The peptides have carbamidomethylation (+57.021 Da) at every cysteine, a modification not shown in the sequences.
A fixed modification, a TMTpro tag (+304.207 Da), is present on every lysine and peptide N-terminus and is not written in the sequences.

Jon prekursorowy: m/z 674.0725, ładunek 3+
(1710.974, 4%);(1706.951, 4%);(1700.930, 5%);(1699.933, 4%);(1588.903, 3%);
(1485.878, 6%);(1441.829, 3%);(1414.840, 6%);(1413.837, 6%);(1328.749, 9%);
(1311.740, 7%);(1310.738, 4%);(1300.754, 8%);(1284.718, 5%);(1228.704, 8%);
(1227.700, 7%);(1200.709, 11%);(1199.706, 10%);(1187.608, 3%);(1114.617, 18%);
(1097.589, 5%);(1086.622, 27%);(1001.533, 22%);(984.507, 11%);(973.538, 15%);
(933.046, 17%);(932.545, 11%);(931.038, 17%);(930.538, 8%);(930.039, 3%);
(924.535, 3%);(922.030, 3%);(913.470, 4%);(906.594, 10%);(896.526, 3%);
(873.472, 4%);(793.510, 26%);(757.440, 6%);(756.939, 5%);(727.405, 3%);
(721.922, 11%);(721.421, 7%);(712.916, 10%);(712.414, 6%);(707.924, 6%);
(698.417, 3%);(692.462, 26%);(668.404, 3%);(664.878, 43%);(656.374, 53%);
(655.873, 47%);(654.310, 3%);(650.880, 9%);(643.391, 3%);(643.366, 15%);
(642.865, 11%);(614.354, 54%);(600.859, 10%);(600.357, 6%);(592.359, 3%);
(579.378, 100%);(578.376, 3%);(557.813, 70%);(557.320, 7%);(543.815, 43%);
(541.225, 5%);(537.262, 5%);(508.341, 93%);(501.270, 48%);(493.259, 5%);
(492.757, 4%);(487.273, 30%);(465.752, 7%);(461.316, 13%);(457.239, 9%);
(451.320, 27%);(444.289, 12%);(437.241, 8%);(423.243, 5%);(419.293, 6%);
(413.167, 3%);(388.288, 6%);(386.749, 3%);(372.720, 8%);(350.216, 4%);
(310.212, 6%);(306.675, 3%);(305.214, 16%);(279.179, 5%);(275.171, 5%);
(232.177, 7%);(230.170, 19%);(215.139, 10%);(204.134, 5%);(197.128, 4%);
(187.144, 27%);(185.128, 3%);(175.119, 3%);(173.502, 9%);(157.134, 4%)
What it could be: {"RPGEEGAILTLAGK": 0.99}
Modified residues: only the fixed ones
Calculated monoisotopic mass: 2019.1974 Da
Mass error: -0.8 ppm
Intensity explained: 72%
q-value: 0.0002
Observed mass: 2019.196 Da
Stretches of unproven order: P2-E4
Fragment matches:
579.378 y3
508.341 y2
557.813 b8(2+)
614.354 b9(2+)
656.374 b10-H2O(2+) M+1
501.270 b7(2+)
655.873 b10-H2O(2+)
664.878 b10(2+)
451.320 y1
187.144 internal LT-CO
1086.622 a8
793.510 y5
692.462 y4
1001.533 b7
1114.617 b8
305.214 tag ion
973.538 a7
461.316 b1
984.507 b7-NH3
721.922 b11(2+) M+1
1200.709 a9 M+1
215.139 internal LT
1199.706 a9
712.916 b11-H2O(2+) M+1
906.594 y6
457.239 b6-NH3(2+)
1328.749 b10
1300.754 a10
372.720 b4(2+)
1228.704 b9 M+1
437.241 b5(2+)
721.421 b11(2+)
465.752 b6(2+)
1227.700 b9
712.414 b11-H2O(2+)
1414.840 a11 M+1
1413.837 a11
757.440 b12(2+) M+1
756.939 b12(2+)
1097.589 b8-NH3
541.225 internal PGEEGA
157.134 internal AI-CO
913.470 b6-NH3
492.757 b7-NH3(2+)
1310.738 b10-H2O
873.472 b5
197.128 internal LT-H2O
413.167 internal PGEE
727.405 b4-NH3
668.404 precursor-NH3(3+)
1441.829 b11
185.128 internal AI

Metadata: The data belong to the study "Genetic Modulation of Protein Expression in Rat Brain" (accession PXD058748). Source organism: Rattus norvegicus. Digestion enzyme: trypsin. Acquisition details: instrument Orbitrap Fusion, fragmentation HCD.